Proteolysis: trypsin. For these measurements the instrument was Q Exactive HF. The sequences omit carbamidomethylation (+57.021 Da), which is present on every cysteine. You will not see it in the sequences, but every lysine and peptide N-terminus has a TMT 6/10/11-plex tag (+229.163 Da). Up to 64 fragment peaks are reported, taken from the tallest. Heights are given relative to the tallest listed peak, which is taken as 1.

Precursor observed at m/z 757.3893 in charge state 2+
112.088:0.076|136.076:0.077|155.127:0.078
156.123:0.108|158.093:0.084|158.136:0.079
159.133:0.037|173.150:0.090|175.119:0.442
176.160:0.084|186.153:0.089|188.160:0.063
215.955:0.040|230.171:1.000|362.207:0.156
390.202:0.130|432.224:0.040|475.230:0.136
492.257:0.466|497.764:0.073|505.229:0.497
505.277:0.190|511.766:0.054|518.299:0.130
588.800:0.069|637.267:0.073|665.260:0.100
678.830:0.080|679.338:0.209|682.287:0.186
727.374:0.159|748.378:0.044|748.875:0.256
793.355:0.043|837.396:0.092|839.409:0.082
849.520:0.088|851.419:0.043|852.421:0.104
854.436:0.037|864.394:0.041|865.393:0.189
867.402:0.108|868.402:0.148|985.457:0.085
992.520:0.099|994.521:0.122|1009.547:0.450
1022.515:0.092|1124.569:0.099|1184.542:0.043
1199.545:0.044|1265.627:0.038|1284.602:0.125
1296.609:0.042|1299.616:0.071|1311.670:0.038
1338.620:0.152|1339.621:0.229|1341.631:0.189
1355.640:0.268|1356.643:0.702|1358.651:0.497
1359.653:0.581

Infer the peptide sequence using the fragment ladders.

The precursor has m/z 757.3893 and charge 2+, which gives a neutral mass of 1512.764 Da.

y series, read from the C-terminus, starting from water plus a proton (19.018):
y1 175.119: +156.101 = R
y ion 492.257: +317.138 = tentatively M + W, order unknown
y ion 849.520: +357.263 = K(+229.16)
y ion 1009.547: +160.027 = C(+57.02)
y ion 1124.569: +115.022 = D
From the last y ion to the whole peptide (MH+): 389.20 = C(+57.02) with the terminal +229.16

b ladder (N-terminus first), start = proton (1.007):
b1 390.202: +389.195 = C(+57.02) with the terminal +229.16
b2 505.229: +115.027 = D
b3 665.260: +160.031 = C(+57.02)
b4 1022.515: +357.255 = K(+229.16)

Result: CDCK{317.138}R, incomplete where a mass is shown.

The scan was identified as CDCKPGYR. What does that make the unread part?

PGY accounts for the 317.138 gap (calc. 317.138).
Whole peptide: calculated 1512.758 Da, measured 1512.764.

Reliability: 99%
Peak labels: 230.171 -> whole tag, 505.229 -> b2, 492.257 -> y4, 1009.547 -> y6, 175.119 -> y1, 748.875 -> precursor-NH3^2, 505.277 -> y6^2, 362.207 -> a1, 475.230 -> y4-NH3, 390.202 -> b1, 994.521 -> a4, 665.260 -> b3, 1124.569 -> y7, 992.520 -> y6-NH3, 1022.515 -> b4, 849.520 -> y5, 158.093 -> y1-NH3, 136.076 -> imm Y, 112.088 -> imm R-NH3, 637.267 -> a3, 588.800 -> b6^2, 511.766 -> b4^2, 748.378 -> precursor-H2O^2